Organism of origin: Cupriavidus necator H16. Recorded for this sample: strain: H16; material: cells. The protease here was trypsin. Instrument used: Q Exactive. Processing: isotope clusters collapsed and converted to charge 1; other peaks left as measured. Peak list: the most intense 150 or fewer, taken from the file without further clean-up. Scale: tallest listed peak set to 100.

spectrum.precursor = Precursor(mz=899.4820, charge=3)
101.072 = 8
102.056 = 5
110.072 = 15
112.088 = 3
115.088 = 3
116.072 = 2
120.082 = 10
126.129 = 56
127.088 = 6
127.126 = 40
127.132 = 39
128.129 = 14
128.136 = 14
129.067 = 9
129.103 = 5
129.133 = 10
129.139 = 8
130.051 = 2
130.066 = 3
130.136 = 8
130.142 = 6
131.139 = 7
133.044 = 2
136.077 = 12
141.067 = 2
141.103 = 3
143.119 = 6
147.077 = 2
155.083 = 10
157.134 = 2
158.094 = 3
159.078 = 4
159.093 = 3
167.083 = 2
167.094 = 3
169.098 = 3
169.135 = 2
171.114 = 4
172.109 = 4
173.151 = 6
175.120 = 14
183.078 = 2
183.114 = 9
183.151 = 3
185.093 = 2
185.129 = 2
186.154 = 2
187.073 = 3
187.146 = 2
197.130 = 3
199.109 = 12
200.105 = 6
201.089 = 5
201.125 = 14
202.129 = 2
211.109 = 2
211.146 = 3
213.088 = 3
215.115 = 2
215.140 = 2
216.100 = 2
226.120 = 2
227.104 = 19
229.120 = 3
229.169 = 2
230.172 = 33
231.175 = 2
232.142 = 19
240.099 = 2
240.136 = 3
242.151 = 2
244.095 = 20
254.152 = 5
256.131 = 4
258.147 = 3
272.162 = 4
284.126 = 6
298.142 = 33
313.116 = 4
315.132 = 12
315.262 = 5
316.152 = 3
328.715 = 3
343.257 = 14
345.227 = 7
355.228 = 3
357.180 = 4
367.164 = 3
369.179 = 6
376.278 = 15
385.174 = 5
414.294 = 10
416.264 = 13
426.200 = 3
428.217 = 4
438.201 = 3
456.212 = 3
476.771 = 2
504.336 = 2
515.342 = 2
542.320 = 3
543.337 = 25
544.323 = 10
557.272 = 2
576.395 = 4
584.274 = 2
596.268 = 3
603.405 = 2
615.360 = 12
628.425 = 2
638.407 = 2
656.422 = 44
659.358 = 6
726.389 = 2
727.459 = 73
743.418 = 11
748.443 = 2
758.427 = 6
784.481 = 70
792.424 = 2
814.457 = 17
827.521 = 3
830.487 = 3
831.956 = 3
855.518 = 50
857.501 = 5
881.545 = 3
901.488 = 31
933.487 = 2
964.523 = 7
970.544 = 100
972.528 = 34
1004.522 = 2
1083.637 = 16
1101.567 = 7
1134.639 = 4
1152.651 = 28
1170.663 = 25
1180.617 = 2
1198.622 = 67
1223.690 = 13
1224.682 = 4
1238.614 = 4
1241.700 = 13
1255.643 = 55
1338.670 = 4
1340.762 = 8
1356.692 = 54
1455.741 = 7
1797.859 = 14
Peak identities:
| m/z | ion |
|---|---|
| 175.12 | y1+ |
| 232.14 | y2+ |
| 345.23 | y3+ |
| 416.26 | y4+ |
| 544.32 | y5+ |
| 615.36 | y6+ |
| 743.42 | y7+ |
| 814.46 | y8+ |
| 901.49 | y9+ |
| 972.53 | y10+ |
| 1101.57 | y11+ |
| 1198.62 | y12+ |
| 1255.64 | y13+ |
| 1356.69 | y14+ |
| 343.26 | b1+ |
| 414.29 | b2+ |
| 543.34 | b3+ |
| 656.42 | b4+ |
| 727.46 | b5+ |
| 784.48 | b6+ |
| 855.52 | b7+ |
| 970.54 | b8+ |
| 1083.64 | b9+ |
| 1170.66 | b10+ |
| 1241.70 | b11+ |
| 1340.76 | b12+ |
| 158.09 | y1-NH3+ |
| 215.12 | y2-NH3+ |
| 726.39 | y7-NH3+ |
| 1180.62 | y12-H2O+ |
| 1238.61 | y13-NH3+ |
| 638.41 | b4-H2O+ |
| 1152.65 | b10-H2O+ |
| 1223.69 | b11-H2O+ |
| 315.26 | a1+ |
| 515.34 | a3+ |
| 628.43 | a4+ |
| 827.52 | a7+ |
| 127.09 | int(GP-CO) |
| 129.07 | int(AG) |
| 141.07 | int(SA-H2O) |
| 143.12 | int(AV-CO) |
| 155.08 | int(GP) |
| 157.13 | int(LA-CO) |
| 159.08 | int(SA) |
| 171.11 | int(AV) |
| 172.11 | int(AQ-CO) |
| 183.08 | int(AE-H2O) |
| 183.11 | int(LS-H2O) |
| 185.13 | int(LA) |
| 187.07 | int(AD) |
| 199.11 | int(PE-CO) |
| 200.11 | int(AQ) |
| 201.09 | int(AE) |
| 201.13 | int(LS) |
| 227.10 | int(PE) |
| 229.12 | int(DL) |
| 240.14 | int(SAV-H2O) |
| 242.15 | int(LAG) |
| 244.10 | int(GAD) |
| 254.15 | int(LSA-H2O) |
| 256.13 | int(TGP) |
| 258.15 | int(SAV) |
| 272.16 | int(LSA) |
| 284.13 | int(GPE) |
| 298.14 | int(PEA) |
| 315.13 | int(AGAD) |
| 316.15 | int(DLS) |
| 357.18 | int(GADL) |
| 385.17 | int(TGPE) |
| 456.21 | int(PEASA) |
| 584.27 | int(PEASAQ) |
| 101.07 | Q immonium |
| 102.06 | E immonium |
| 112.09 | R-NH3 immonium |
| 230.17 | cleaved tag |
| 126.13 | reporter ion |
| 127.13 | reporter ion |
| 127.13 | reporter ion |
| 128.13 | reporter ion |
| 128.14 | reporter ion |
| 129.13 | reporter ion |
| 129.14 | reporter ion |
| 130.14 | reporter ion |
| 130.14 | reporter ion |
| 131.14 | reporter ion |
| 202.13 | int(LS) isotope |
| 231.18 | cleaved tag isotope |
Candidates:
* (tmt)-LAELAGADLSAVTGPEASAQAQALGR | 0.99
Mods: a TMT 6/10/11-plex tag on the N-terminus
Bond coverage: 25 of 25
Order not fixed by the main ion series: none